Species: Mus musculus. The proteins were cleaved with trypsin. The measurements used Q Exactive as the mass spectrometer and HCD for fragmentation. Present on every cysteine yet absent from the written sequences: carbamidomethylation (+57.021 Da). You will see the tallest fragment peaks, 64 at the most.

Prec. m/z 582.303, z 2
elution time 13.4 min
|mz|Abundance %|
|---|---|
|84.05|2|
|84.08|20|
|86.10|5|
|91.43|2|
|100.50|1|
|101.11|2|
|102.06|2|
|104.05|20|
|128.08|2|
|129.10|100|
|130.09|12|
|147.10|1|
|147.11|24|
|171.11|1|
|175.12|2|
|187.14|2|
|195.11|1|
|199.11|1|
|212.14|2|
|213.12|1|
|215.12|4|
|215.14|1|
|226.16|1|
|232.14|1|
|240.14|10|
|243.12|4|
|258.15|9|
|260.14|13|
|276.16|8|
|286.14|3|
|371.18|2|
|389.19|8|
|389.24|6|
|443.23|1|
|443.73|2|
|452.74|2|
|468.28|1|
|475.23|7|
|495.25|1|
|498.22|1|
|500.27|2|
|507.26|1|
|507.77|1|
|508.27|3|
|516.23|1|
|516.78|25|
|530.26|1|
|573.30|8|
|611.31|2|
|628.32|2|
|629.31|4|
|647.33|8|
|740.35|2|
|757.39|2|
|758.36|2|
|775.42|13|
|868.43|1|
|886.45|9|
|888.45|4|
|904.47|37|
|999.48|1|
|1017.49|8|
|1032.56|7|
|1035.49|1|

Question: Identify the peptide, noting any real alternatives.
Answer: MKEKEELEK
Posterior probability: 0.99
Runners-up: none found

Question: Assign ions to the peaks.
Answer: [(84.05, "immonium E-H2O"), (84.08, "immonium K-NH3"), (86.10, "immonium L/I"), (101.11, "immonium K"), (102.06, "immonium E"), (104.05, "immonium M"), (129.10, "y(1)-H2O"), (130.09, "y(1)-NH3"), (147.11, "y(1)"), (243.12, "b(2)-NH3"), (258.15, "y(2)-H2O"), (260.14, "b(2)"), (276.16, "y(2)"), (371.18, "b(3)-H2O"), (389.19, "b(3)"), (389.24, "y(3)"), (443.73, "y(7)-H2O++"), (452.74, "y(7)++"), (500.27, "y(4)-H2O"), (507.77, "y(8)-H2O++"), (508.27, "y(8)-NH3++"), (516.23, "int. EKEE"), (516.78, "y(8)++"), (573.30, "p-H2O++"), (628.32, "b(5)-H2O"), (629.31, "y(5)-H2O"), (647.33, "y(5)"), (775.42, "y(6)"), (886.45, "y(7)-H2O"), (888.45, "b(7)"), (904.47, "y(7)"), (999.48, "b(8)-H2O"), (1017.49, "b(8)"), (1032.56, "y(8)")]

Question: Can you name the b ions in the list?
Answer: b2, b3, b7 and b8.